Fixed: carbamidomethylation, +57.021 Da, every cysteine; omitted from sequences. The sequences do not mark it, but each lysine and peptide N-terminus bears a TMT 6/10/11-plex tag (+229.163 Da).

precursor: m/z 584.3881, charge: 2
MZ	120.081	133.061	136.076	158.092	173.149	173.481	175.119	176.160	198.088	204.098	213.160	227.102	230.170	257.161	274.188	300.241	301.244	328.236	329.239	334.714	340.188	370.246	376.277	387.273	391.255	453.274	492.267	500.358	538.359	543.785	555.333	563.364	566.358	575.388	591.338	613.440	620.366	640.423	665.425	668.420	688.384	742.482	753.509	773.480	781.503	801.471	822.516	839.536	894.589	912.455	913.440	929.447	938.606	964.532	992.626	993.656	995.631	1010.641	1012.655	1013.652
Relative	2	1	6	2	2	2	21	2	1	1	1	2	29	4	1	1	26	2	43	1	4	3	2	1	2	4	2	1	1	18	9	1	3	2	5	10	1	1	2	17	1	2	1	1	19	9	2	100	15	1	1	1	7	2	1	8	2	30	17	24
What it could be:
1. VPEIILVR [confident, 99%]
Modifications: only the fixed ones; Formula: C52[13C]4H99N12[15N]O13; Monoisotopic mass: 1166.7590 Da; Error: +2.3 ppm; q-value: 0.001; Observed mass: 1166.762 Da; Order taken from the database: none
Peak identities:
  839.536 y7
  329.239 b1
  230.170 whole tag
  301.244 a1
  175.119 y1
  781.503 b5
  668.420 b4
  894.589 b6
  613.440 y5
  555.333 b3
  993.656 b7
  340.188 PEI internal
  257.161 y2-NH3
  453.274 PEII internal
  566.358 PEIIL internal
  370.246 y3-NH3
  575.388 prec-H2O++
  822.516 y7-NH3
  227.102 PE internal
  158.092 y1-NH3
  742.482 y6
  665.425 PEIILV internal
  387.273 y3
  640.423 a4
  274.188 y2
  753.509 a5
  213.160 LV internal
  500.358 y4

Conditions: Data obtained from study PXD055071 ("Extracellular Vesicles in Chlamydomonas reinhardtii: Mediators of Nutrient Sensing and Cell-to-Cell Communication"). This one is from Chlamydomonas reinhardtii. Experimental condition: material: extracellular vesicles from culture medium. Digestion was done with trypsin. Acquired on Orbitrap Fusion with HCD.